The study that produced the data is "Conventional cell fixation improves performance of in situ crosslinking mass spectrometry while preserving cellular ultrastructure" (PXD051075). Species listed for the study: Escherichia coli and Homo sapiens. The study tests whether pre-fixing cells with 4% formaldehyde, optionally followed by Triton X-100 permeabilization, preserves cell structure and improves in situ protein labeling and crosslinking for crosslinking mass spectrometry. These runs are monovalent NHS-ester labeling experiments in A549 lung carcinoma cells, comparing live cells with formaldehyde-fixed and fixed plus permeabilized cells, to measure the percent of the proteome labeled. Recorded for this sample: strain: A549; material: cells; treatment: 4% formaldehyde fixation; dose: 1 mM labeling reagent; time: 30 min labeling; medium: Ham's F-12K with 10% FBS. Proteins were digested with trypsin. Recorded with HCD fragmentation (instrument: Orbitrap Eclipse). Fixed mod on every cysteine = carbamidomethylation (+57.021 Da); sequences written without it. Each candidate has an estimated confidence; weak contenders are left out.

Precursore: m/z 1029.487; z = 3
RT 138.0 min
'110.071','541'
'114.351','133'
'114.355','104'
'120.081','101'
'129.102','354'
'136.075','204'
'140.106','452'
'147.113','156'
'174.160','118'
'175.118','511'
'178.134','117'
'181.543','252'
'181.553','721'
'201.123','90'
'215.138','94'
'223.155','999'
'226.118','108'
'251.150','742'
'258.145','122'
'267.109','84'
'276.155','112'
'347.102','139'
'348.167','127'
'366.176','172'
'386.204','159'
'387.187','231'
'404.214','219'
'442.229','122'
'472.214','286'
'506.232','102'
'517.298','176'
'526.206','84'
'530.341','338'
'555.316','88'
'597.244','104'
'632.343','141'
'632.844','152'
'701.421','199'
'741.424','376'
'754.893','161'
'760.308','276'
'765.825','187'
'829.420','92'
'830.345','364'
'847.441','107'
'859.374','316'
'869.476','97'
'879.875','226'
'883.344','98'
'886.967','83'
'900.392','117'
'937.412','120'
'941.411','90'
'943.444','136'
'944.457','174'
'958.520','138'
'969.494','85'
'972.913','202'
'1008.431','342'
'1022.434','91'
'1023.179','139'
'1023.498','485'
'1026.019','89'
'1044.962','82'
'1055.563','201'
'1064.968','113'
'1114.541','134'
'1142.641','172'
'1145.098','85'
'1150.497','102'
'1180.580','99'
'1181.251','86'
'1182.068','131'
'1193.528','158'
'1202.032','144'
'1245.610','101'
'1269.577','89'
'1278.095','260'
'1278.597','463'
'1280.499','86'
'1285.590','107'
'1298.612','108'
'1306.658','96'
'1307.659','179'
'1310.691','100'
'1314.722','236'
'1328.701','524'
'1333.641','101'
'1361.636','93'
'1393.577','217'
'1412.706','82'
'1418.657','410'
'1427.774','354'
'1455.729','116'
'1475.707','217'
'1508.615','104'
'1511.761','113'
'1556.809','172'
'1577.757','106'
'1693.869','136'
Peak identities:
y1: 147.113
y2: 276.155
y3: 404.214
y4: 517.298
y5: 701.421
y7: 958.520
y9: 1142.641
y11: 1328.701
y12: 1427.774
y13: 1556.809
y14: 1693.869
y14++: 847.441
y18++: 1114.541
y20++: 1245.610
y23++: 1418.657
b2: 251.150
b3: 366.176
b4: 526.206
b5: 597.244
b6: 760.308
b7: 859.374
b8: 1022.434
b9: 1150.497
b11: 1393.577
b12++: 765.825
b13++: 830.345
b14++: 879.875
b16++: 972.913
b17++: 1008.431
b18++: 1064.968
b20++: 1193.528
b21++: 1285.590
y1-H2O: 129.102
y2-H2O: 258.145
y3-H2O: 386.204
y3-NH3: 387.187
y11-H2O: 1310.691
b3-H2O: 348.167
a2: 223.155
internal EH: 267.109
internal DCA: 347.102
internal QEK[Propionyl]: 442.229
internal IQEK[Propionyl]: 555.316
H immonium: 110.071
Y immonium: 136.075
Ranked matches: {"HIDCAYVYQNEHEVGEAIQEK[Propionyl]IQEK": "high, 90%"}
Matched intensity: 52%; Bond coverage: 20 of 24; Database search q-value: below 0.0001; From protein: Aldo-keto reductase family 1 member B10 (AKR1B10, O60218); Taxon: Homo sapiens